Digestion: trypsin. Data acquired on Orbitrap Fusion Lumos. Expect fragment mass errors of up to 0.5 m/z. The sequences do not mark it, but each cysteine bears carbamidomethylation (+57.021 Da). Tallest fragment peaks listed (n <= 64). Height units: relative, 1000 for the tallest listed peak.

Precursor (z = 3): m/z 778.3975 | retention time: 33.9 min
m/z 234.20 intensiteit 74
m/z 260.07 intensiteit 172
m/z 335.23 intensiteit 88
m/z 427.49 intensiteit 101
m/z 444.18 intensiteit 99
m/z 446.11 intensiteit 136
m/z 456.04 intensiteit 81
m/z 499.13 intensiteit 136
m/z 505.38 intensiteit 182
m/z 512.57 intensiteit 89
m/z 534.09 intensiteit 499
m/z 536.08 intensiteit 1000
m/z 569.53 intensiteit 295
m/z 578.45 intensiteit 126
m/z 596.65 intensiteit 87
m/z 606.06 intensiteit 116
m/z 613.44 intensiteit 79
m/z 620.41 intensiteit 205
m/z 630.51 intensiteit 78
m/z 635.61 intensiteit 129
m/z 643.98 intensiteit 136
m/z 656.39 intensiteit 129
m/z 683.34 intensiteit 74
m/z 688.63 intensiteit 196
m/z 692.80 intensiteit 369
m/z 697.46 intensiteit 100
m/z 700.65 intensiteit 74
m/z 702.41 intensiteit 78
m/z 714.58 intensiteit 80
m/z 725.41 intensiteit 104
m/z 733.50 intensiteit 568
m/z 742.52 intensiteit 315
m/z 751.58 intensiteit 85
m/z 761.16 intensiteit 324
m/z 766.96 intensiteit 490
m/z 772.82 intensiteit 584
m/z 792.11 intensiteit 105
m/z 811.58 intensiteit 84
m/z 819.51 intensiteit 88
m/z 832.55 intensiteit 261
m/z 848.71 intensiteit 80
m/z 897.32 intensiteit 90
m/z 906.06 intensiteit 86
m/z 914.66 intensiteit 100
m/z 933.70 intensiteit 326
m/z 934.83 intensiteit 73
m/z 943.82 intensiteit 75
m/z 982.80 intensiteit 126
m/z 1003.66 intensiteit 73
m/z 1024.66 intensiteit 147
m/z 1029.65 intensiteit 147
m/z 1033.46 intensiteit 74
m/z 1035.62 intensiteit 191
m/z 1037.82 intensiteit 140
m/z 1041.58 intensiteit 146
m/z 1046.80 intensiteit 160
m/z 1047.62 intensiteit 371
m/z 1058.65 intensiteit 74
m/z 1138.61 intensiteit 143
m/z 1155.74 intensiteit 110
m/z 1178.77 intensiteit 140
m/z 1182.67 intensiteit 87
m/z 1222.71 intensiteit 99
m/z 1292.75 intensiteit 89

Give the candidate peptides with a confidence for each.
QLKDRDDGLNMNTVLDGITSK
Confidence: high

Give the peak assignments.
y2+ at 234.20 | y3+ at 335.23 | y5+ at 505.38 | b10-H2O++ at 569.53 | b10++ at 578.45 | a5+ at 613.44 | y6+ at 620.41 | b11++ at 643.98 | y7+ at 733.50 | b13-H2O++ at 742.52 | b13++ at 751.58 | precursor-H2O+++ at 772.82 | b14-H2O++ at 792.11 | y8+ at 832.55 | b15-H2O++ at 848.71 | b16-H2O++ at 906.06 | y9+ at 933.70 | y9+ iso1 at 934.83 | b17++ at 943.82 | y18++ at 982.80 | b9-NH3+ at 1024.66 | y10-H2O+ at 1029.65 | b9+ at 1041.58 | y19++ at 1046.80 | y10+ at 1047.62 | b10-NH3+ at 1138.61 | b10+ at 1155.74 | y11+ at 1178.77 | y12+ at 1292.75

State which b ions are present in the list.
b9, b10, b11, b13 and b17.